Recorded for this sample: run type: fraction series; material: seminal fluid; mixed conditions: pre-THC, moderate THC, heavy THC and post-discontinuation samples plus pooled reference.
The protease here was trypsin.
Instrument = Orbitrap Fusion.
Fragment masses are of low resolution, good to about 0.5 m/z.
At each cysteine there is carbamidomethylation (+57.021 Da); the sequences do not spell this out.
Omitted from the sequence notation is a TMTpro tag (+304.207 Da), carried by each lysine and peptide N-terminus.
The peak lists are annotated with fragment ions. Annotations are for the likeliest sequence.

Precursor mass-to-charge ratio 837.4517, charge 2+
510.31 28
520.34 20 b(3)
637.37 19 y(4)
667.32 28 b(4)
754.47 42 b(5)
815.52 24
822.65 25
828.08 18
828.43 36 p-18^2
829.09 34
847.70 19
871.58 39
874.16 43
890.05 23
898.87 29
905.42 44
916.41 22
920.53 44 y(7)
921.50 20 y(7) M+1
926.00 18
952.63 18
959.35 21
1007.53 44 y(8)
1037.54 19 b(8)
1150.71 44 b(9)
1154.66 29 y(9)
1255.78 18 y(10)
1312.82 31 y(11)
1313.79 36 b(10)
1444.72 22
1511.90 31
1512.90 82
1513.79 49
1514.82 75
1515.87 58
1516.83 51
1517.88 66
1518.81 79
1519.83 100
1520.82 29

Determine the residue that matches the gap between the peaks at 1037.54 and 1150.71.
For a gap of 113.17, the match is leucine or isoleucine (L/I), with residue mass 113.08.

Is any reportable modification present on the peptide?
No.

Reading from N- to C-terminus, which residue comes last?
R, that is, arginine.

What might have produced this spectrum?
1. GGTFSPSVLYWR	99%